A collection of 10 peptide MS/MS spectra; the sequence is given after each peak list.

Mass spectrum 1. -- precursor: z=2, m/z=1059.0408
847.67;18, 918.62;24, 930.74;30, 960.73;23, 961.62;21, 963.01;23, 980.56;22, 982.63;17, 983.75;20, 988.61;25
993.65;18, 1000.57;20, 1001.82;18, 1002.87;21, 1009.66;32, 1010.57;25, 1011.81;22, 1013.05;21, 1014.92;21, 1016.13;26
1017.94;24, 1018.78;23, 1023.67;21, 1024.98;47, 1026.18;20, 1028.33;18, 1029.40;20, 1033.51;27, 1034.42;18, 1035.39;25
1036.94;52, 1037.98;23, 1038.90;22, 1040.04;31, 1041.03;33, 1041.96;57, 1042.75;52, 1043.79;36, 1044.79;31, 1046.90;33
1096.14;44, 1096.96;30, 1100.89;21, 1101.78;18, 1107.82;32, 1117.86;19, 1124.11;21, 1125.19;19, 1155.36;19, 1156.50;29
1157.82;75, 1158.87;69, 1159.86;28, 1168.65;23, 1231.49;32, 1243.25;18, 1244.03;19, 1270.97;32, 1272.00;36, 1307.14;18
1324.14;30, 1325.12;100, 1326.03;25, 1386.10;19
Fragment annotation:
847.67	b8
930.74	y8
960.73	b9
1100.89	y10
1101.78	y10 M+1
1157.82	y11
1158.87	y11 M+1
1270.97	y12
1386.10	y13
Shortlist:
#1 APLESYADIGGLDAQVQEIK: fairly confident
Chemical formula: C93H149N23O33
Protein's organism: Selaginella moellendorffii
Order not shown by the fragments: A1-A7, G11-L12, D13-K20

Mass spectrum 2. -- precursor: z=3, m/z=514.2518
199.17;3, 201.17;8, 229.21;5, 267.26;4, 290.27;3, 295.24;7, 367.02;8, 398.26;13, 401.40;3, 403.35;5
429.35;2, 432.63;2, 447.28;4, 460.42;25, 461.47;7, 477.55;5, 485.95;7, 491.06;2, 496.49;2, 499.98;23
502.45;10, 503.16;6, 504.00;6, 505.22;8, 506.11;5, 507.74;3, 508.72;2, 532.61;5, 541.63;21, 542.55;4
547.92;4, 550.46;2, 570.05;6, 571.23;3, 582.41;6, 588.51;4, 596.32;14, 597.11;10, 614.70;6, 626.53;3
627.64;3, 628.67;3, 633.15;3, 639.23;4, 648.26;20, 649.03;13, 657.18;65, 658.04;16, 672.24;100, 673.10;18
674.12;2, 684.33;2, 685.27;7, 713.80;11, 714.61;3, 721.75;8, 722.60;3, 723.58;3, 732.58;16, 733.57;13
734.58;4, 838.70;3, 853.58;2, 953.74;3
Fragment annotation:
201.17	a2
229.21	b2
290.27	y2
403.35	y3
460.42	y4
461.47	y4 M+1
541.63	b9++
648.26	y11-NH3++ or y11-H2O++
657.18	y11++
713.80	y12++
Shortlist:
#1 DLPHLFDDQGIDR: confident
Chemical formula: C67H101N19O23
Order not shown by the fragments: P3-Q9, D12-R13

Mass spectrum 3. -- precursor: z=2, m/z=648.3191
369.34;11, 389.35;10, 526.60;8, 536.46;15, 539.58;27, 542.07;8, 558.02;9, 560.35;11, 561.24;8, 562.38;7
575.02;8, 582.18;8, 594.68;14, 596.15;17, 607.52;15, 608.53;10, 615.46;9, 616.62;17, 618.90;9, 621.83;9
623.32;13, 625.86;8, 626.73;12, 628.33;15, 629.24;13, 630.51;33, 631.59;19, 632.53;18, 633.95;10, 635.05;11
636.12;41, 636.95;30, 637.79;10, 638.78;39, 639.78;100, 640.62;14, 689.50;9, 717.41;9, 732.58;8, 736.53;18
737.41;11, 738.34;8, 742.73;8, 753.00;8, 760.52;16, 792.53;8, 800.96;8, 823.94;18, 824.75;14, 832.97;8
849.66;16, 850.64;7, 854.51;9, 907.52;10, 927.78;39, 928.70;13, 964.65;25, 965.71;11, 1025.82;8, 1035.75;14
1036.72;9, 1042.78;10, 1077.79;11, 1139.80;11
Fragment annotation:
389.35	y5
536.46	y6
539.58	y11++
560.35	b5
607.52	y7
639.78	parent-H2O++
689.50	b6
732.58	a7
736.53	y8
737.41	y8 M+1
760.52	b7
849.66	y9
850.64	y9 M+1
907.52	b8
964.65	y10 or b9
1035.75	b10
1036.72	b10 M+1
1077.79	y11
Shortlist:
#1 AFIDLEAM[+15.9949]GAGGK: confident
Chemical formula: C56H90N14O19S
Order not shown by the fragments: A1-F2, I3-D4, G9-A10, G11-K13

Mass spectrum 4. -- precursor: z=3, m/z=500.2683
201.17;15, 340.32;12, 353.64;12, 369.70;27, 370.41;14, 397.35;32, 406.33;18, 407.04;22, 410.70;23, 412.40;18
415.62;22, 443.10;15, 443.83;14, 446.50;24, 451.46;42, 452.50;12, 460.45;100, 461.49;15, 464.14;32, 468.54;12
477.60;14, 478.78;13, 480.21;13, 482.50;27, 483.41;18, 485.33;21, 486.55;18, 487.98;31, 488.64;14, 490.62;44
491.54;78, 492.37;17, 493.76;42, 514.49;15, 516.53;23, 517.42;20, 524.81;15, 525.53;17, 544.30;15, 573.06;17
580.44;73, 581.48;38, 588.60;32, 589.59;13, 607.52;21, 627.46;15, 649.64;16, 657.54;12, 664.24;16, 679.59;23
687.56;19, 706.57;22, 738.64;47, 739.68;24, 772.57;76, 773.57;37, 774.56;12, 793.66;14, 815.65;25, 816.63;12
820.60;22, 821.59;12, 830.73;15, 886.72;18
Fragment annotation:
397.35	y6++
451.46	y3
452.50	y3 M+1
460.45	b9++
482.50	y8++
580.44	y4
679.59	y5
706.57	b7
793.66	y6
820.60	b8
821.59	b8 M+1
Shortlist:
#1 MHPIGAVNVEIYR: confident
Chemical formula: C67H107N19O18S
Order not shown by the fragments: M1-G5, A6-V7, I11-R13

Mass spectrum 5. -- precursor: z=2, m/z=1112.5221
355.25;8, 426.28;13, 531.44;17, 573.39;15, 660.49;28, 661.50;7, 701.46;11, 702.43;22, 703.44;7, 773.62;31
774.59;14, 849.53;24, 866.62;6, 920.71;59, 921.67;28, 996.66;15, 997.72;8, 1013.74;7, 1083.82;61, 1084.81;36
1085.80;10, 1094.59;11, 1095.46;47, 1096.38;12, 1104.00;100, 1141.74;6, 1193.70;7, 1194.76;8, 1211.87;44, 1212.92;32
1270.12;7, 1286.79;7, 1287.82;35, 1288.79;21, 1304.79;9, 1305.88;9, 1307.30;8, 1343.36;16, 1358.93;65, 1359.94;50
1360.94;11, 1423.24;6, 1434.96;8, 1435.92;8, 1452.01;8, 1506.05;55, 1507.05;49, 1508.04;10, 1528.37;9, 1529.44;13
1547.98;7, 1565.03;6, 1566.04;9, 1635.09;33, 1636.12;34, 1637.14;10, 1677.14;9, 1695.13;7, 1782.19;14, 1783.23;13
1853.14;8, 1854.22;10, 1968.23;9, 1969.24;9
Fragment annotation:
355.25	b3-NH3
426.28	b4-NH3
531.44	y4
573.39	b5-NH3
660.49	y5
661.50	y5 M+1
701.46	b6-H2O
702.43	b6-NH3
703.44	b6-NH3 M+1
773.62	y6
774.59	y6 M+1
849.53	b7-NH3
866.62	b7
920.71	y7
921.67	y7 M+1
996.66	b8-NH3
997.72	b8-NH3 M+1
1013.74	b8
1083.82	y8
1084.81	y8 M+1
1104.00	parent-H2O++
1141.74	b9
1193.70	y9-H2O
1194.76	y9-NH3
1211.87	y9
1212.92	y9 M+1
1286.79	b10-H2O
1287.82	b10-NH3
1288.79	b10-NH3 M+1
1304.79	b10
1358.93	y10
1359.94	y10 M+1
1434.96	b11-NH3
1435.92	b11-NH3 M+1
1452.01	b11
1506.05	y11
1507.05	y11 M+1
1547.98	b12-NH3
1565.03	b12
1635.09	y12
1636.12	y12 M+1
1782.19	y13
1783.23	y13 M+1
1853.14	y14
1854.22	y14 M+1
1968.23	y15
1969.24	y15 M+1
Shortlist:
#1 QQDAFEFFQYFLEQVER: confident
Chemical formula: C104H142N24O31
Order not shown by the fragments: Q14-R17

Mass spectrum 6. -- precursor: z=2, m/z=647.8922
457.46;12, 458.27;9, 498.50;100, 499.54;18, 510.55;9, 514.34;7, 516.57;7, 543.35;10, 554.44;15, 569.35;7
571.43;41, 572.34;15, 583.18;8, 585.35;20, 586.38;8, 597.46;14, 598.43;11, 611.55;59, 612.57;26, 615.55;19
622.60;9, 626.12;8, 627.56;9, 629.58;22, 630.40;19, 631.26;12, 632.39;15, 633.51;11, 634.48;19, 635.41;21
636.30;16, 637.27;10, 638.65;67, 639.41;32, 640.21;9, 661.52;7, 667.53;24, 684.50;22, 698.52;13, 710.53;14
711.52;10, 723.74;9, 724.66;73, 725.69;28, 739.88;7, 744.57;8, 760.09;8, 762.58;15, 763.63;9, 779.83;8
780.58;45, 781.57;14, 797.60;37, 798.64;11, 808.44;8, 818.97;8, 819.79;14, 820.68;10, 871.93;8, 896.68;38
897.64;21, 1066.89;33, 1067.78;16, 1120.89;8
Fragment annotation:
498.50	y4
499.54	y4 M+1
571.43	b5
572.34	b5 M+1
611.55	y5
612.57	y5 M+1
638.65	parent-H2O++
684.50	b6
724.66	y6
725.69	y6 M+1
780.58	b7-NH3
781.57	b7-NH3 M+1
797.60	b7
798.64	b7 M+1
1066.89	y9
1067.78	y9 M+1
1120.89	b10
Shortlist:
#1 IDDNLLLPLLR: confident
Chemical formula: C59H103N15O17
Order not shown by the fragments: I1-D2, D3-L5, P8-L10

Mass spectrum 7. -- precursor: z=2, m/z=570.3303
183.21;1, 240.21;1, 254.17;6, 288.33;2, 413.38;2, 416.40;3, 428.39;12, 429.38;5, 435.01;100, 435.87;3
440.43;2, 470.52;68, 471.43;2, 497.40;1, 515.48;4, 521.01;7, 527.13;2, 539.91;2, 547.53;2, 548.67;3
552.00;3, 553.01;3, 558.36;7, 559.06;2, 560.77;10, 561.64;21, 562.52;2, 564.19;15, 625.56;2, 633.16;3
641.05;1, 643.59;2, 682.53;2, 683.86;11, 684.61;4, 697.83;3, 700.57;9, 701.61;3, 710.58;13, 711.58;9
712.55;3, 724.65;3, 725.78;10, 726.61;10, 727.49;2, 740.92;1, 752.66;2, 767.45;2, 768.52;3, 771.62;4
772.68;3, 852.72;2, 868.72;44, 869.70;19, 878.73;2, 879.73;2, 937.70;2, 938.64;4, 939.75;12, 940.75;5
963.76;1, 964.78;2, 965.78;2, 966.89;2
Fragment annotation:
288.33	y2
416.40	y3
435.01	y8++
440.43	b5
470.52	y9++
515.48	y4
521.01	y10++
561.64	parent-H2O++
643.59	y5
700.57	y6
701.61	y6 M+1
724.65	b8
771.62	y7
868.72	y8
869.70	y8 M+1
939.75	y9
940.75	y9 M+1
965.78	b10
966.89	b10 M+1
Shortlist:
#1 VTAPAGQVQLR: confident
Chemical formula: C49H86N16O15
Order not shown by the fragments: none

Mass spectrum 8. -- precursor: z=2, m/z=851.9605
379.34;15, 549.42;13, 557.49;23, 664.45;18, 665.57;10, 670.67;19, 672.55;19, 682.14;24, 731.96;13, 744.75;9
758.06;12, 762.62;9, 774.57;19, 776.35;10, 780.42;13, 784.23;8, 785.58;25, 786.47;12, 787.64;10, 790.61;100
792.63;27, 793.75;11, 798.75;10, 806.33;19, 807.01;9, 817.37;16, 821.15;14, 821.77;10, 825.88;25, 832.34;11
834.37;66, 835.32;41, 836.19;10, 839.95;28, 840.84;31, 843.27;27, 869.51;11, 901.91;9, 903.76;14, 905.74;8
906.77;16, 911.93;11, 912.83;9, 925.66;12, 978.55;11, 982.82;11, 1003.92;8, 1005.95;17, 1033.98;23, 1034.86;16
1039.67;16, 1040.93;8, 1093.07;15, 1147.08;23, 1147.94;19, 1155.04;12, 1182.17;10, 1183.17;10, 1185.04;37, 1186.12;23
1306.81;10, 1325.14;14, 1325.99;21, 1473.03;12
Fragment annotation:
379.34	y3
549.42	y5
557.49	b5
664.45	y6
670.67	b6
774.57	y7-H2O
792.63	y7
793.75	y7 M+1
798.75	b7
843.27	parent-H2O++
905.74	y8
1039.67	b9
1306.81	b12-H2O
Shortlist:
#1 DSQLLLQLQDGIFGR: confident
Chemical formula: C75H123N21O24
Protein's organism: Selaginella moellendorffii
Order not shown by the fragments: D1-L5, G11-I12, F13-R15

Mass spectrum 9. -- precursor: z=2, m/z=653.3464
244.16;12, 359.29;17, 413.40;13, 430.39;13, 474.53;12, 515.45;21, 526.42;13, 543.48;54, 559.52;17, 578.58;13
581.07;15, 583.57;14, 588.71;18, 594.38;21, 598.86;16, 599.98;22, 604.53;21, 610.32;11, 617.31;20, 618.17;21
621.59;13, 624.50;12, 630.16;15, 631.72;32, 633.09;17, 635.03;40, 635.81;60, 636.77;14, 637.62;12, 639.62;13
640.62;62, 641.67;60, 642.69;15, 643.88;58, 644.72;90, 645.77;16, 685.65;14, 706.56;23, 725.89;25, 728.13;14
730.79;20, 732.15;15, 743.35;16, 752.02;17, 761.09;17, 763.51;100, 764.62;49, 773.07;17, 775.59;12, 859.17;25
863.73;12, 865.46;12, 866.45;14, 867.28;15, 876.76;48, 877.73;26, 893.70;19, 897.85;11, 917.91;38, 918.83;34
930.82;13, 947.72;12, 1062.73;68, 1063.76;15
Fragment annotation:
359.29	y3
413.40	b4-NH3
430.39	b4
515.45	a5
526.42	b5-NH3
543.48	b5
559.52	y5
644.72	parent-H2O++
706.56	y6
763.51	y7
764.62	y7 M+1
876.76	y8
877.73	y8 M+1
947.72	b9
1062.73	b10
1063.76	b10 M+1
Shortlist:
#1 MANLLGFSLDPK: confident
Chemical formula: C59H96N14O17S
Order not shown by the fragments: M1-L4, S8-L9, P11-K12

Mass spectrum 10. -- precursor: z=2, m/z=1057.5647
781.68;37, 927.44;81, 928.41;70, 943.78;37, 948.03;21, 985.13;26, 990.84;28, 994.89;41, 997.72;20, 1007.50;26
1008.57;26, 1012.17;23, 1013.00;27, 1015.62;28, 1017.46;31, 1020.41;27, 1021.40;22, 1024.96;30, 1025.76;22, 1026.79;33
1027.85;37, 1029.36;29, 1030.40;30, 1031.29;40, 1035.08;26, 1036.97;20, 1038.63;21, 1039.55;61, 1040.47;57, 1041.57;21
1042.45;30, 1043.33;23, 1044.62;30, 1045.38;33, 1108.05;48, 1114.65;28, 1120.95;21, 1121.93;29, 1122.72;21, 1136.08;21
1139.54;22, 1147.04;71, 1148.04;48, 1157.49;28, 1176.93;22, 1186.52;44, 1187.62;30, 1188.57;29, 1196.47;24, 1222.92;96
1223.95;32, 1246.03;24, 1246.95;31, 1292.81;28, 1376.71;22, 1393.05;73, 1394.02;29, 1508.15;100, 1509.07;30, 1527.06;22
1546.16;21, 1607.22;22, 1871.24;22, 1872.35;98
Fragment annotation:
781.68	y7
994.89	y9
1108.05	y10
1222.92	y11
1223.95	y11 M+1
1393.05	y13
1394.02	y13 M+1
1508.15	y14
1509.07	y14 M+1
1546.16	b14
1607.22	y15
1871.24	y17
Shortlist:
#1 WGYTVDGLDLNVLVEPVPK: confident
Chemical formula: C99H152N22O29
Order not shown by the fragments: W1-G2, Y3-T4, G7-L8, N11-V12, L13-V14, E15-K19

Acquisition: Organism(s): Selaginella moellendorffii. Proteolysis: trypsin. Spectra were acquired on Orbitrap Fusion Lumos. Low-resolution MS/MS; allow 0.5 m/z on fragment masses.